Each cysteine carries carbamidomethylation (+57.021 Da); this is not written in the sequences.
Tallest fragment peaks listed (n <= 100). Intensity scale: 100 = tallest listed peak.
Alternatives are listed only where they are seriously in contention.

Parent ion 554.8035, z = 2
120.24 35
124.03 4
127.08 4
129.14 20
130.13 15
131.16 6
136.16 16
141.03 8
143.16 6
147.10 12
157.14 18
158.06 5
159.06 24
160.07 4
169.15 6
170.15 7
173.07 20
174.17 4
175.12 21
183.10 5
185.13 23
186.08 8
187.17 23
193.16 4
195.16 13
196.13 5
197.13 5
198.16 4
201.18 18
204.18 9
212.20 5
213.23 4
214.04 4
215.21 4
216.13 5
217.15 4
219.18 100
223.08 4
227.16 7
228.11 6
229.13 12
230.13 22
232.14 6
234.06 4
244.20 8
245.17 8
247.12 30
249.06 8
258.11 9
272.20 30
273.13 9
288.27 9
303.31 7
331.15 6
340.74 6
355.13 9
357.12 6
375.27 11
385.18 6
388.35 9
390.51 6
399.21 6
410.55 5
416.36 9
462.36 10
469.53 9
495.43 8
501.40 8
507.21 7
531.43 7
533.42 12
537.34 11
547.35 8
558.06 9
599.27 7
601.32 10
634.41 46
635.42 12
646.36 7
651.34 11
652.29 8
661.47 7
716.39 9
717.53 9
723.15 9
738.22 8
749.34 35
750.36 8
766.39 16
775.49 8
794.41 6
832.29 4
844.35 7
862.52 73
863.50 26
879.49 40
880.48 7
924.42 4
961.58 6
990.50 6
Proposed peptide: FVIDTASLRS
Est. probability: 99%
Alternatives: none found
Monoisotopic mass: 1107.5924 Da
Mass error: +0.0 ppm
Share of listed intensity explained: 33%
Bond coverage: 7 of 9
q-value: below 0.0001
Source protein: NADP-dependent alcohol dehydrogenase C 1 (adhc1, P0CH36)
Protein positions: 340-349
Organism: Mycolicibacterium smegmatis
Fragment annotation:
375.27,y(3)
462.36,y(4)
533.42,y(5)
634.41,y(6)
749.34,y(7)
862.52,y(8)
961.58,y(9)
247.12,b(2)
244.20,y(2)-H2O
229.13,b(2)-H2O
716.39,b(7)-H2O
219.18,a(2)
635.42,y(6) iso1
750.36,y(7) iso1
863.50,y(8) iso1

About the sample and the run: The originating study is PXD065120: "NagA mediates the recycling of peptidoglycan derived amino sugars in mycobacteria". Source organism: Mycolicibacterium smegmatis. Sample conditions: material: whole cells; medium: Middlebrook 7H9; time: mid-exponential phase (OD600 0.8); genotype: wild type. The protease used was trypsin. Instrument for these spectra: Orbitrap Fusion. Low-resolution MS/MS; allow 0.5 m/z on fragment masses.